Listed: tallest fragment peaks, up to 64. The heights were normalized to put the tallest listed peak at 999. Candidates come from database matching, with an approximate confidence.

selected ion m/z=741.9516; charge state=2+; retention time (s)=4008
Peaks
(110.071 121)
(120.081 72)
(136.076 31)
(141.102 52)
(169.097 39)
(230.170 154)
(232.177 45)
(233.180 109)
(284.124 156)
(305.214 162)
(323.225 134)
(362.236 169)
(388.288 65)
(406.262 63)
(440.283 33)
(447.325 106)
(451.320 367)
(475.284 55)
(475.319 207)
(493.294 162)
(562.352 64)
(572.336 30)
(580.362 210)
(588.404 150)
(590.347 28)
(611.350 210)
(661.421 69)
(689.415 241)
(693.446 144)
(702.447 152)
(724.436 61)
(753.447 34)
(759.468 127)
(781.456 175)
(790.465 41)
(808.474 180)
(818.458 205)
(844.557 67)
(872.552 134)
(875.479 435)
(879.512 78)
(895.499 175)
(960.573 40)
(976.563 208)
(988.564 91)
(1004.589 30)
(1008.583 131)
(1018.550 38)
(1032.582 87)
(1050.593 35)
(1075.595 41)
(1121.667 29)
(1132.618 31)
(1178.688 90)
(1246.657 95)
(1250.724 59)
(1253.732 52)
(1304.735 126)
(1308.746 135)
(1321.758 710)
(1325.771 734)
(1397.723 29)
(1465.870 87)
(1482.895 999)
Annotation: 451.320 = y1; 611.350 = y2; 724.436 = y3; 781.456 = y4; 895.499 = y5; 1008.583 = y6; 1121.667 = y7; 362.236 = b1; 475.319 = b2; 588.404 = b3; 702.447 = b4; 759.468 = b5; 872.552 = b6; 1032.582 = b7; 447.325 = a2; 844.557 = a6; 1004.589 = a7; 1482.895 = p; 305.214 = tag ion
Proposed peptides:
  [+304.2071]-GILNGLC[+57.0215]K[+304.2071]: high, 99%
Chemical formula: C53[13C]14H117N13[15N]4O17S
Share of listed intensity explained: 38%
Source protein: Synaptic vesicle glycoprotein 2B (Sv2b, Q63564)
Taxon: Rattus norvegicus
Observed mass: 1481.889 Da
Cleavage: one end was not made by the enzyme
Residues whose order the peaks leave open: none

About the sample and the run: Sample source (organism): Rattus norvegicus. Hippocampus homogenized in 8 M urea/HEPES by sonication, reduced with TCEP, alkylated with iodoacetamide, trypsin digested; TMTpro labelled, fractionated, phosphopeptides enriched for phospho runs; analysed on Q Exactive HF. The sample: material: hippocampus; time: aged (70 weeks old at start); tmt mix: ethanol gavage and water gavage rats; fraction: 20. Enzymatic digestion was performed using trypsin. Run on Q Exactive HF.